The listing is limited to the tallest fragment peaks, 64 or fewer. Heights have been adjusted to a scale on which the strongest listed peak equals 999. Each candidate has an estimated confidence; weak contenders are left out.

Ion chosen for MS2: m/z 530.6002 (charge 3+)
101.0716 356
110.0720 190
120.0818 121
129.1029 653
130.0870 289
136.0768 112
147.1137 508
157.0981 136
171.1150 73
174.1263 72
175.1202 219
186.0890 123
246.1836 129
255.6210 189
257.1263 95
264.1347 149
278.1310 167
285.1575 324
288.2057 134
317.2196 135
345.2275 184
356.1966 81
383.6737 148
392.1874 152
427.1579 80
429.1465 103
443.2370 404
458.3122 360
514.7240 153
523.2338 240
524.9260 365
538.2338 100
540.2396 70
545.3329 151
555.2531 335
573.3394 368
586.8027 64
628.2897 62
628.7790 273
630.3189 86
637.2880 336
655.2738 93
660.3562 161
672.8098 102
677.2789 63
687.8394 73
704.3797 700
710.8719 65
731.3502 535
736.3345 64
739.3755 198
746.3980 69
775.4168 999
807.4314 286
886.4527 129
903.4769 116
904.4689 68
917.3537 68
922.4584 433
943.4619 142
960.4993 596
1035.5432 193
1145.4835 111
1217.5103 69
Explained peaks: 147.11: y1 +K | 246.18: y2 +V | 317.22: y3 +A | 545.33: y5 +LD | 660.36: y6 +D | 807.43: y7 +F | 922.46: y8 +D | 1035.54: y9 +L | 586.80: y10++ +H | 630.32: y11++ +S | 687.84: y12++ +D | 731.35: y13++ +S | 555.25: b5 | 278.13: b5++ | 392.19: b7++ +LD | 523.23: b9++ +FD | 637.29: b11++ +LD | 672.81: b12++ +A | 129.10: y1-H2O | 130.09: y1-NH3 | 538.23: b5-NH3 | 383.67: b7-NH3++ | 514.72: b9-NH3++ | 628.29: b11-H2O++ | 628.78: b11-NH3++ | 524.93: parent-NH3+++ | 171.12: AV internal | 427.16: SDSH internal | 110.07: H immonium | 120.08: F immonium
Proposed sequence: KSDSHLDFDLDAVK [99%]
Modified residues: none | Theoretical neutral mass: 1588.7733 Da | Precursor mass error: +3.4 ppm | Bonds covered: 12 of 13 | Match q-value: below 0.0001 | Observed mass: 1588.779 Da | Order not shown by the fragments: L10-D11
Likely interfering peptide: VGQAMDLGLR [z=2] - 157.10: b2 | 175.12: y1 | 285.16: b3 | 288.21: y2 | 345.23: y3 | 356.20: b4 | 458.31: y4 | 573.34: y5 | 704.38: y6 | 775.42: y7 | 903.48: y8 | 960.50: y9

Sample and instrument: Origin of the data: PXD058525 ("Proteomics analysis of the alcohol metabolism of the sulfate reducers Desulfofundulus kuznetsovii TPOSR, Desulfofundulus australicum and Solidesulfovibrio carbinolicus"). Sample details: material: cells; genotype: wild type; treatment: electron donor: ethanol; dose: 20 mM; medium: sulfate basal medium with cobalt and vitamin B12; time: mid-exponential phase. Enzymatic digestion was performed using trypsin. Run on Orbitrap Exploris 480, fragmented with HCD.